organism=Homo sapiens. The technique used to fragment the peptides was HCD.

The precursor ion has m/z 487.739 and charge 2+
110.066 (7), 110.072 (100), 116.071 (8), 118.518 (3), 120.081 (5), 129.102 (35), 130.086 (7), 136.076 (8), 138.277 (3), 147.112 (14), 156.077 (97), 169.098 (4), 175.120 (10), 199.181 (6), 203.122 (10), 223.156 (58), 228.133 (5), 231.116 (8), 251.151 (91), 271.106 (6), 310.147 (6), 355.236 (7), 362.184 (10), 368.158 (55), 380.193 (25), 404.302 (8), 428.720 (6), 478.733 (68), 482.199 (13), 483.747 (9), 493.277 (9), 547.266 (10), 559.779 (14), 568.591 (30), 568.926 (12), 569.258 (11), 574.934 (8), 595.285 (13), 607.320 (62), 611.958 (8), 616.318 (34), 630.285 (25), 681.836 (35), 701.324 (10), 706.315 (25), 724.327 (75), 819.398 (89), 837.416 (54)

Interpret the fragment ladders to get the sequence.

A neutral mass of 973.463 Da follows from the precursor at m/z 487.739 with charge 2+.

y ions in order from the C-terminus, measured from water plus a proton (19.018):
y1 156.077: +137.059 = H
y2 271.106: +115.029 = D
y3 368.158: +97.052 = P
y4 482.199: +114.041 = N
y5 595.285: +113.086 = L/I
y6 724.327: +129.042 = E
y7 837.416: +113.089 = L/I
Remainder from the last y ion to MH+: 137.05 = H

b ions read from the N-terminal end; the starting point is a proton (1.007):
b2 251.151: +250.144 = a mass that would fit H + L/I
b3 380.193: +129.042 = E
b4 493.277: +113.084 = L/I
b5 607.320: +114.043 = N
b7 819.398: +212.078 = a mass that would fit D + P
How far from the last b ion to MH+ minus water? 137.06 = H

HLEINPDH, calculated mass 973.462 Da, is the peptide that was matched. The ladders do not distinguish L from I.

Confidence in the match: 99%
Annotation: 156.077 = y1+, 271.106 = y2+, 368.158 = y3+, 482.199 = y4+, 595.285 = y5+, 724.327 = y6+, 837.416 = y7+, 251.151 = b2+, 380.193 = b3+, 493.277 = b4+, 607.320 = b5+, 819.398 = b7+, 706.315 = y6-H2O+, 362.184 = b3-H2O+, 223.156 = a2+, 478.733 = prec-H2O++, 228.133 = int IN, 110.072 = imm. H